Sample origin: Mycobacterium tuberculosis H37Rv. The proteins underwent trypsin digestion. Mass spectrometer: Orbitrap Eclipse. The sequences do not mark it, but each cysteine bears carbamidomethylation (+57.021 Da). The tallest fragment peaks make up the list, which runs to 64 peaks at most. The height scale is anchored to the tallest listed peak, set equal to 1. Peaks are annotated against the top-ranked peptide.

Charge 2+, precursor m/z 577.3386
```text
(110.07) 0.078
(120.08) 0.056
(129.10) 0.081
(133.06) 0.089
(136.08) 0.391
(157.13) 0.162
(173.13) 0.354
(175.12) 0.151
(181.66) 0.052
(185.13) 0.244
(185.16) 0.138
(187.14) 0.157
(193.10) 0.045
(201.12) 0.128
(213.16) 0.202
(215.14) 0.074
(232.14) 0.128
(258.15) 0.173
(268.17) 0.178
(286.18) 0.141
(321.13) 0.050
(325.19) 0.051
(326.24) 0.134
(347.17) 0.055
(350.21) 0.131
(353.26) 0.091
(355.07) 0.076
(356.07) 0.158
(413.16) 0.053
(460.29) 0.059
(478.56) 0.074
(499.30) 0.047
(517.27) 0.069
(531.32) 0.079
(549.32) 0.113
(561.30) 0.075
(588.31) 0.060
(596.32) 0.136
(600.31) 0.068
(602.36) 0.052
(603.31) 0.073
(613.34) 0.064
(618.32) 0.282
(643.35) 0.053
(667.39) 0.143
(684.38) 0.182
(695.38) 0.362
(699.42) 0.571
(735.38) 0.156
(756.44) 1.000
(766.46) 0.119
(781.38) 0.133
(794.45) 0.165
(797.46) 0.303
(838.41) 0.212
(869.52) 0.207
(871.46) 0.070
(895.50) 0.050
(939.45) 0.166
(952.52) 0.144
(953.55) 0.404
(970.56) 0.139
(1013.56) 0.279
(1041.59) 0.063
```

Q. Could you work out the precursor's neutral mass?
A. From (m/z − 1.00728) × 2 we get 1152.663 Da.

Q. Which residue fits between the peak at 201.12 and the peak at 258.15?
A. Observed 57.03, residue mass 57.02, matched to glycine (G).

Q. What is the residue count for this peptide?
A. Its length is 11 residues.

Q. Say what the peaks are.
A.
y1 +R: 175.12
y4 +NPL: 499.30
y5 +N: 613.34
y6 +A: 684.38
y7 +L: 797.46
y9 +GV: 953.55
b2 +TV: 201.12
b3 +G: 258.15
y5-NH3: 596.32
a2: 173.13

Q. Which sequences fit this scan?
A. TVGVLANNPLR
Conf.: 0.99
Looks chimeric with: RPLGDGVVTGYGTIDGR, charge 3, m/z 578.30; its peaks: y2 232.14, y3 347.17, y5 561.30, y6 618.32, b7 695.38, y7 781.38, b8 794.45, y8 838.41, b9 895.50, y9 939.45, b10 952.52